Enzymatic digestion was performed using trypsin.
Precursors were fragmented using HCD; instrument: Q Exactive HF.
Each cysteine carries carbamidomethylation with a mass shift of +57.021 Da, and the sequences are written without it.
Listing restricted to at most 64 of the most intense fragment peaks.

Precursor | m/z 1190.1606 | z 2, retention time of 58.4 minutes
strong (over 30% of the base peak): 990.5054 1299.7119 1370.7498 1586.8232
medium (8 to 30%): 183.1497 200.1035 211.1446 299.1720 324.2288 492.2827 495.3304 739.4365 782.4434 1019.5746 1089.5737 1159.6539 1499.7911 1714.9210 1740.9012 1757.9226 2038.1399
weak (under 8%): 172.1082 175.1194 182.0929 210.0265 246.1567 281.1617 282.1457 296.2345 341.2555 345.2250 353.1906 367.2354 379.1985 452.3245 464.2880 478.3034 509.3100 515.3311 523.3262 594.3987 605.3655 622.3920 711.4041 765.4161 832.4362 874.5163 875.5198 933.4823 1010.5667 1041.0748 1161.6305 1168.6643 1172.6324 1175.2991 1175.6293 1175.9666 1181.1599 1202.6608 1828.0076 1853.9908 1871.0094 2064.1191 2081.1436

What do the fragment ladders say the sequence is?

Precursor at m/z 1190.1606 and 2+, hence neutral mass 2378.307 Da.

y series | from C-terminus | start H2O + H+ (19.018):
y1 175.1194: +156.1016 = R
y2 246.1567: +71.0373 = A
y3 345.2250: +99.0683 = V
y5 515.3311: +170.1061 = perhaps A + V, or G + L/I (order unknown)
y(n) 832.4362: +317.1051 = perhaps M + W (order unknown)
y(n) 933.4823: +101.0461 = T
y(n) 990.5054: +57.0231 = G
y(n) 1089.5737: +99.0683 = V
y(n) 1202.6608: +113.0871 = L/I
y(n) 1299.7119: +97.0511 = P
y(n) 1370.7498: +71.0379 = A
y(n) 1499.7911: +129.0413 = E
y(n) 1586.8232: +87.0321 = S
y(n) 1757.9226: +171.0994 = K(+43.01)
y(n) 1871.0094: +113.0868 = L/I
y(n) 2081.1436: +210.1342 = perhaps L/I + P (order unknown)
From the final y ion to the whole peptide (MH+): 298.17 = residues left unassigned

Beginning at a proton (1.007), read the b ions from the N-terminus:
b2 200.1035: +199.0962 = perhaps A + Q (order unknown)
b3 299.1720: +99.0685 = V
b5 509.3100: +210.1380 = perhaps L/I + P (order unknown)
b6 622.3920: +113.0820 = L/I

Together the steps give <199.0962>V<210.1380>LK[Carbamyl]SEAPLVGT<317.1051><170.1061>VAR, with each open stretch written as its mass. Mass does not tell L from I, so L stands for either.

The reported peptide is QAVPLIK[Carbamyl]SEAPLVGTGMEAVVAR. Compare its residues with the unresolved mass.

- QA: calculated 199.096, observed 199.0962
- PL: calculated 210.137, observed 210.1380
- GME: calculated 317.105, observed 317.1051
- AV: calculated 170.106, observed 170.1061
Calculated mass 2378.299 Da; observed 2378.307 Da.

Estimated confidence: probable, 90%
Explained peaks: 1299.71 is y13; 1586.82 is y16; 990.51 is y10; 1370.75 is y14; 299.17 is b3; 1499.79 is y15; 211.14 is int(PL); 1757.92 is y17; 1159.65 is b11-H2O; 495.33 is int(PLIK[Carbamyl]); 324.23 is int(PLI); 1089.57 is y11; 200.10 is b2; 492.28 is b5-NH3; 1740.90 is y17-NH3; 183.15 is int(PL-CO); 2064.12 is y20-NH3; 175.12 is y1; 515.33 is y5; 2081.14 is y20; 605.37 is b6-NH3; 832.44 is y8; 379.20 is b4-NH3; 345.23 is y3; 622.39 is b6; 246.16 is y2; 281.16 is b3-H2O; 1041.07 is y20++; 933.48 is y9; 1871.01 is y18; 282.15 is b3-NH3; 1181.16 is precursor-H2O++; 509.31 is b5; 1202.66 is y12; 367.24 is int(PLVG); 182.09 is b2-H2O; 172.11 is a2; 711.40 is int(PLIK[Carbamyl]SE); 594.40 is a6; 1853.99 is y18-NH3